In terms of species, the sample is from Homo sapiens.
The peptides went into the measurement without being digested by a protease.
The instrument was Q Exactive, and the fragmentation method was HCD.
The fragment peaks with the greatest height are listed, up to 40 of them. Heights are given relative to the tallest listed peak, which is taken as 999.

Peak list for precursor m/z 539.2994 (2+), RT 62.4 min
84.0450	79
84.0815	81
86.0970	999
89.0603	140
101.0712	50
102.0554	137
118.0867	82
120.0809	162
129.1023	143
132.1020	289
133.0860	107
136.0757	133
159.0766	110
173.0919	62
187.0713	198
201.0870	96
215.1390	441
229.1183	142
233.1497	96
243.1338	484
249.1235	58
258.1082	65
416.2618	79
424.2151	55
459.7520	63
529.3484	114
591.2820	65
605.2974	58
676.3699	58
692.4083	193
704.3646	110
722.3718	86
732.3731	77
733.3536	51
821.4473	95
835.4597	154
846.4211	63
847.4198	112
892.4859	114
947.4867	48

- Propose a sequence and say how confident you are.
  LEISKM[Oxidation]EVL
Confidence: near certain, 99%
Also possible: none in contention

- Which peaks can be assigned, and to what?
  immonium E-H2O at 84.0450 | immonium K-NH3 at 84.0815 | immonium L/I at 86.0970 | immonium E at 102.0554 | y1 at 132.1020 | a2 at 215.1390 | int. EV at 229.1183 | b2 at 243.1338 | b7^2 at 424.2151 | y6-H2O at 704.3646 | y6 at 722.3718 | y7 at 835.4597 | b7 at 847.4198

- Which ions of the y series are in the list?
  y1, y6 and y7.